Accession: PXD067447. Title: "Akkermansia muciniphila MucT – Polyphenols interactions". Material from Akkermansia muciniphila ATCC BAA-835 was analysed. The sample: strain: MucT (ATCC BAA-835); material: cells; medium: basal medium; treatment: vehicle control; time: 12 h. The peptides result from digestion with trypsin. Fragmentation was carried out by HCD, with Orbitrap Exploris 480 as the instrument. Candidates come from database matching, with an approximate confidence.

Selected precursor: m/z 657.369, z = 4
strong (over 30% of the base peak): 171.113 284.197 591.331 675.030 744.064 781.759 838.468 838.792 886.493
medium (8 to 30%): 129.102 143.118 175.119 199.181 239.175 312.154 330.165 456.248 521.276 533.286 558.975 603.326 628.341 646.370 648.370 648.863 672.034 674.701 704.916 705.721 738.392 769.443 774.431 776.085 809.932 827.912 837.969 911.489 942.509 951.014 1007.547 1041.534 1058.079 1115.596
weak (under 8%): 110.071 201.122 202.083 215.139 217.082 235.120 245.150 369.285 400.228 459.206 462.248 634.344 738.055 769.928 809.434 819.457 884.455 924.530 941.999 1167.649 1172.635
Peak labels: 175.119 (y1+), 462.248 (y4+), 533.286 (y5+), 646.370 (y6+), 774.431 (y7+), 911.489 (y8+), 456.248 (y8++), 1167.649 (y10+), 648.370 (y11++), 704.916 (y12++), 769.443 (y13++), 837.969 (y14++), 558.975 (y14+++), 886.493 (y15++), 591.331 (y15+++), 951.014 (y16++), 634.344 (y16+++), 1007.547 (y17++), 672.034 (y17+++), 1058.079 (y18++), 705.721 (y18+++), 1115.596 (y19++), 744.064 (y19+++), 781.759 (y20+++), 819.457 (y21+++), 838.468 (y22+++), 171.113 (b2+), 284.197 (b3+), 941.999 (y16-H2O++), 942.509 (y16-NH3++), 143.118 (a2+), 215.139 (internal-TL), 217.082 (internal-DT), 235.120 (internal-PH), 312.154 (internal-IDT-H2O), 330.165 (internal-IDT), 459.206 (internal-DTLE), 110.071 (imm H)
Matches:
* IGLIDTLEPHELKQKHQIAGMVR	99%
Bond coverage: 19 of 22 | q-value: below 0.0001 | Protein match: DNA polymerase III subunit alpha (Amuc_0374, B2UNA1) | Organism: Akkermansia muciniphila | Measured neutral mass: 2625.447 Da | Stretches of unproven order: Q14-K15, G20-V22